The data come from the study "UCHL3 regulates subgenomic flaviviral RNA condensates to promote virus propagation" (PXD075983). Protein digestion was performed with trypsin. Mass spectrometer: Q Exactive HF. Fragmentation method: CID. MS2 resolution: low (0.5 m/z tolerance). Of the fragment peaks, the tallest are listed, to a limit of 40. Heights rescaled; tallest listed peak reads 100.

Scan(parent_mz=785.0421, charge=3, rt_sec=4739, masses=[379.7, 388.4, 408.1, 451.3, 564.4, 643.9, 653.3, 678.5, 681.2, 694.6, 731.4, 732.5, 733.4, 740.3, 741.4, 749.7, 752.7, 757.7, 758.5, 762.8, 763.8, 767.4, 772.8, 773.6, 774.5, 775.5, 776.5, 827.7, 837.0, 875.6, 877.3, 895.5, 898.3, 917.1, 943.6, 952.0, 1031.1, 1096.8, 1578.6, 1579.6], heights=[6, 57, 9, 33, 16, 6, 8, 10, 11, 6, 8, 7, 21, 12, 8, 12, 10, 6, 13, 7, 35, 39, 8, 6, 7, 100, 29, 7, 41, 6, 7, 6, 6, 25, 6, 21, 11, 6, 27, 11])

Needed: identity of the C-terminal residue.
K = lysine.

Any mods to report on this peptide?
Yes. Mods: carbamidomethylation on C5, oxidation on M11 and a TMTpro tag on K17.

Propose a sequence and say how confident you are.
YEDIC[+57.0215]PSTHNM[+15.9949]DVPNIK[+304.2071] (95%)

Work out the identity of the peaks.
775.5 y4 | 388.4 y4^2+ | 837.0 y12^2+ | 451.3 y1 | 776.5 y4 M+1 | 1578.6 b13 | 917.1 y13^2+ | 952.0 b16^2+ | 564.4 y2 | 758.5 y4-NH3 | 740.3 b12^2+ | 1579.6 b13 M+1 | 1031.1 y15^2+ | 681.2 b5 | 678.5 y3 | 408.1 b3 | 653.3 a5 | 731.4 b12-H2O^2+ | 895.5 b15^2+ | 694.6 y9^2+

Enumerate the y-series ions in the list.
y1, y2, y3, y4, y9, y12, y13 and y15.

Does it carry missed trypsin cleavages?
None present.